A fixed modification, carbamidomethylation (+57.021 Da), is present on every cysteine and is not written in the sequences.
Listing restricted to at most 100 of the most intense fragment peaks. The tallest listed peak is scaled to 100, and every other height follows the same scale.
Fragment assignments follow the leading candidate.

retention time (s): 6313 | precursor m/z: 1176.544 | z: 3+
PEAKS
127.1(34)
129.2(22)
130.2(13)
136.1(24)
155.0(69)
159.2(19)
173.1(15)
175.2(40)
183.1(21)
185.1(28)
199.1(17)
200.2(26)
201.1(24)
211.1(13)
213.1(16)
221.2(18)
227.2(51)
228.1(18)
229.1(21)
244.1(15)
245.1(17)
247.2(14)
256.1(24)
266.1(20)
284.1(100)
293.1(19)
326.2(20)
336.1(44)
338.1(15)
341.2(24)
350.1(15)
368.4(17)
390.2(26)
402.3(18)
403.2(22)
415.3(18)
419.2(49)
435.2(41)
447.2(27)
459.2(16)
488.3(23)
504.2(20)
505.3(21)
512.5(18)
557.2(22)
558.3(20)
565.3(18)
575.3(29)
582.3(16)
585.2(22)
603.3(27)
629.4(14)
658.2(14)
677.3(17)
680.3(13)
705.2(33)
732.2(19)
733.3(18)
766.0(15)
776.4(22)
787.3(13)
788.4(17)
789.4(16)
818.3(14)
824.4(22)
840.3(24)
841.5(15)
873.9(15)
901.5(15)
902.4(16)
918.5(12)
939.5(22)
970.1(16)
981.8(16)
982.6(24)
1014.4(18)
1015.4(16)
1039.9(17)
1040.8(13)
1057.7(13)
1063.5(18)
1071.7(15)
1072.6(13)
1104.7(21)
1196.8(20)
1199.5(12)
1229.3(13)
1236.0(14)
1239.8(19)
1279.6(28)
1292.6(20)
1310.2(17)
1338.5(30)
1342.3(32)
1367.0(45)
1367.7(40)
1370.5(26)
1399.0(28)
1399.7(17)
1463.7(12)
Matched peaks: 175.2 y1+, 840.3 y6+, 939.5 y7+, 1071.7 y16++, 1370.5 y22++, 1399.0 y23++, 155.0 b2+, 284.1 b3+, 447.2 b4+, 504.2 b5+, 603.3 b6+, 266.1 b3-H2O+, 127.1 a2+, 256.1 a3+, 419.2 a4+, 136.1 imm Y, 159.2 imm W
Assignment: GPEYGVEGGPEANEDRYIEIWNLVFM[Oxidation]QNER
Assignment confidence: 0.99
Calculated monoisotopic mass: 3526.6099 Da
Matched intensity: 26%
Source protein: Alanine--tRNA ligase (alaS, A0QWQ4)
Precursor neutral mass: 3526.610 Da
Residues whose order the peaks leave open: G1-P2, G9-E14, D15-L23, F25-E29

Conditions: Sample species: Mycolicibacterium smegmatis. Recorded for this sample: material: whole cells; medium: Middlebrook 7H9; time: mid-exponential phase (OD600 0.8); genotype: nagA deletion mutant. Digestion enzyme: trypsin. Run on Orbitrap Fusion. Expect fragment mass errors of up to 0.5 m/z.